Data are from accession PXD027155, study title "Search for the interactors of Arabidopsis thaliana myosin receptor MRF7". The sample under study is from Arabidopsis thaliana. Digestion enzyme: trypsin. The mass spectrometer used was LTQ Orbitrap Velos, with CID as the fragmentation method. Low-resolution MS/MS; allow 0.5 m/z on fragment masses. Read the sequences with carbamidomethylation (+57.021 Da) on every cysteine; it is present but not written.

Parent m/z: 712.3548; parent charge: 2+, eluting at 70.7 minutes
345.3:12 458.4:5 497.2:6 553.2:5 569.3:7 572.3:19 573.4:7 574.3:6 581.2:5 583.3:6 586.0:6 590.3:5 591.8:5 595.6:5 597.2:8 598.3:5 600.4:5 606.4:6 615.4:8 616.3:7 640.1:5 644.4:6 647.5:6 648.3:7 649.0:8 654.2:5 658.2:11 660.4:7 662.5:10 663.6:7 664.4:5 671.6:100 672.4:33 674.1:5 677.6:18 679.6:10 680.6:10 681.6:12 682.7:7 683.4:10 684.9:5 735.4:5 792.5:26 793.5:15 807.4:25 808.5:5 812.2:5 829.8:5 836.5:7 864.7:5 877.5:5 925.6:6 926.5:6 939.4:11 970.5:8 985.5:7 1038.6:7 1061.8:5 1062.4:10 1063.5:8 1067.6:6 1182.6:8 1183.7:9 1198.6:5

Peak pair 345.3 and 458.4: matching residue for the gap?
A residue mass of 113.1, that of leucine or isoleucine (L/I), matches the observed gap of 113.1.

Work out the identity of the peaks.
345.3: y3, 458.4: y4, 572.3: y5, 735.4: y6, 792.5: y7, 939.4: y8, 1067.6: y9, 1182.6: y10, 615.4: b5-NH3, 573.4: y5 isotope, 793.5: y7 isotope

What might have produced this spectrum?
QLDQM(ox)GYNIGIR
Confidence in the match: high

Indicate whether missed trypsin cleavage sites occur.
No missed cleavages.

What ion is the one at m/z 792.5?
That's y7 at m/z 792.5, in other words the last 7 residues (GYNIGIR), charge 1+.

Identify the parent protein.
Trafficking protein particle complex subunit (At5g54750, A0A178UUA0), residues 48 to 59.

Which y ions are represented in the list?
y3, y4, y5, y6, y7, y8, y9 and y10.